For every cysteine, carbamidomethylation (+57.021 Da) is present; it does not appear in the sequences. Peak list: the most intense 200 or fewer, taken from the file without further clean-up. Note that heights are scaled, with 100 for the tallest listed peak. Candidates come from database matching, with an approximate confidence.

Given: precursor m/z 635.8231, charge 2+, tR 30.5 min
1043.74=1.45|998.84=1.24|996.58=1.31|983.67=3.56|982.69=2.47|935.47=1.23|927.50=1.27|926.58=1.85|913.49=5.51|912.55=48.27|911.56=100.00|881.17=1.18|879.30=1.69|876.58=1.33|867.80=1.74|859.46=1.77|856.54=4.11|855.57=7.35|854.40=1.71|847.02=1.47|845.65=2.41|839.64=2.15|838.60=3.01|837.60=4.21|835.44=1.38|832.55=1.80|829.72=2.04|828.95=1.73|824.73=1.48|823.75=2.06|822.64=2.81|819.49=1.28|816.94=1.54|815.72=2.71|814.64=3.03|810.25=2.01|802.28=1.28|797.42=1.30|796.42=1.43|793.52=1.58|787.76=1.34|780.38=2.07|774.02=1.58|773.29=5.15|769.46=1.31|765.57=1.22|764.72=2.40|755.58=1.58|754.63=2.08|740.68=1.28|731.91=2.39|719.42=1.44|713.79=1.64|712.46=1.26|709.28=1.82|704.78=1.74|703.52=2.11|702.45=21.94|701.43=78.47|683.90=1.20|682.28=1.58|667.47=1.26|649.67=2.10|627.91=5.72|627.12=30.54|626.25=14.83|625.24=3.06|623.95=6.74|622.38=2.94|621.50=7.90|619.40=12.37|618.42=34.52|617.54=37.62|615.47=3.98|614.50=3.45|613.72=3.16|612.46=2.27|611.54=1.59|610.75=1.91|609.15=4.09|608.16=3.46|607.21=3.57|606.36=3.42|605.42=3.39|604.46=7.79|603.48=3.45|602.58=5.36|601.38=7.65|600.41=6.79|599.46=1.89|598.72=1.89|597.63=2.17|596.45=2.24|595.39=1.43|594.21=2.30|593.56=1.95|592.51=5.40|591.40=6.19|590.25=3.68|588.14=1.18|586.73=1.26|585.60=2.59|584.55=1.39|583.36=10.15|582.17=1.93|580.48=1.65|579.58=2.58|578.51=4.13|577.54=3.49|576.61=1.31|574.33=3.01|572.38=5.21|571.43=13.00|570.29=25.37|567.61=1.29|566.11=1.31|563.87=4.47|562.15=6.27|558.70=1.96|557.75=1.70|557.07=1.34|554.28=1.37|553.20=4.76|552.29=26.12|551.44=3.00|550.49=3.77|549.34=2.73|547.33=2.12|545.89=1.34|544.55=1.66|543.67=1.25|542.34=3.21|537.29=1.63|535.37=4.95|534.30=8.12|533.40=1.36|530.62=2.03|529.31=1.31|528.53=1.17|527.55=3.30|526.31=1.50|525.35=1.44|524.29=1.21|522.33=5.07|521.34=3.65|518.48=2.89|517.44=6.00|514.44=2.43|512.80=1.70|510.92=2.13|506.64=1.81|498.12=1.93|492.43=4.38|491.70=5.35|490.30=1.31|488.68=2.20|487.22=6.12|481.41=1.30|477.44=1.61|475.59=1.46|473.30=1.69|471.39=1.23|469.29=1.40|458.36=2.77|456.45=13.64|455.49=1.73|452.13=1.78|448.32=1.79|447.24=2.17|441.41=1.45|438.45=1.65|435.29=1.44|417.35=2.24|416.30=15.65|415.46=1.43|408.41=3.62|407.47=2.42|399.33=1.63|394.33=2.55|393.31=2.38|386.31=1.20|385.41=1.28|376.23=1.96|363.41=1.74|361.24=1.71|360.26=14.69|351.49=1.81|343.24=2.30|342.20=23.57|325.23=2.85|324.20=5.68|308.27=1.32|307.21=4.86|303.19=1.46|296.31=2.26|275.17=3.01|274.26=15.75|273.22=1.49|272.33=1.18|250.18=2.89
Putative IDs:
* GSGSAPLPSTPGSR - very high, 99%
Precursor mass error: +0.3 ppm; Share of listed intensity explained: 44%; Backbone bonds with an ion: 6 of 13; Species: Mus musculus; Measured neutral mass: 1269.632 Da
Fragment ions: 416.30: y4 | 517.44: y5 | 604.46: y6 | 701.43: y7 | 911.56: y9 | 456.45: y9++ | 982.69: y10 | 360.26: b5 | 570.29: b7 | 855.57: b10 | 342.20: b5-H2O | 552.29: b7-H2O | 627.12: prec-H2O++ | 361.24: b5 iso1 | 417.35: y4 iso1 | 553.20: b7-H2O iso1 | 605.42: y6 iso1 | 702.45: y7 iso1 | 856.54: b10 iso1 | 912.55: y9 iso1

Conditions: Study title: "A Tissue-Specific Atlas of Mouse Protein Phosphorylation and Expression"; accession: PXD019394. The sample material stems from Mus musculus. Sample conditions: run type: fraction series; material: brain; extract: whole proteome, in-gel tryptic digest; fraction: 10. Protease: trypsin. Spectra from LTQ Orbitrap, fragmentation method CID. The fragment scans are low resolution (about ±0.5 m/z).